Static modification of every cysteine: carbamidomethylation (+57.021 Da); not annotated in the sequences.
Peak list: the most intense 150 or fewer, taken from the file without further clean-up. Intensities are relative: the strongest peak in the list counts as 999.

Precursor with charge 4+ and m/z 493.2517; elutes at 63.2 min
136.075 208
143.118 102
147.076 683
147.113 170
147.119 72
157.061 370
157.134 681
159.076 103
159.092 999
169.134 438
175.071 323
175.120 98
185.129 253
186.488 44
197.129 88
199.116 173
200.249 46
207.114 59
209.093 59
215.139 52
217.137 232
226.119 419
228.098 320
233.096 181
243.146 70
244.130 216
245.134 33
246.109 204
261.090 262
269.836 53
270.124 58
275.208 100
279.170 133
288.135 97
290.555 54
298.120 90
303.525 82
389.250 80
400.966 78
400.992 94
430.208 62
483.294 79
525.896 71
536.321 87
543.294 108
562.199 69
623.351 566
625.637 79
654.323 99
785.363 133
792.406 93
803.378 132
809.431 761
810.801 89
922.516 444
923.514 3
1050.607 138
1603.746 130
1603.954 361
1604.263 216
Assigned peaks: 159.092 imm W, 809.431 y6, 147.076 a2, 157.134 internal-AL-CO, 623.351 y5, 922.516 y7, 157.061 b2-H2O, 175.071 b2, 228.098 b3-H2O, 261.090 internal-ME, 185.129 internal-AL, 217.137 internal-LM-CO, 244.130 internal-DK, 246.109 b3, 233.096 internal-ME-CO, 147.113 y1, 1050.607 y8, 543.294 internal-WDKI, 159.076 internal-SA, 275.208 y2, 792.406 y6-NH3, 536.321 y4, 389.250 y3, 243.146 internal-NK, 562.199 internal-MEWD, 430.208 internal-WDK, 245.134 internal-LM, 923.514 y7 M+1
Proposed sequence: SSALMEWDKIWSFNKK
Certainty: almost certain, 99%
PTMs: none
Monoisotopic mass: 1968.9768 Da
Share of listed intensity explained: 66%
Backbone bonds with an ion: 10 of 15
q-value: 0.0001
Protein match: Proline--tRNA ligase (A0A3Q0KMZ1)
Location: 467-482
Organism: Schistosoma mansoni

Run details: In terms of species, the sample is from Schistosoma mansoni. Experimental condition: material: esophageal fragment; time: adult, 45 days after mouse infection. The enzyme used for digestion was trypsin.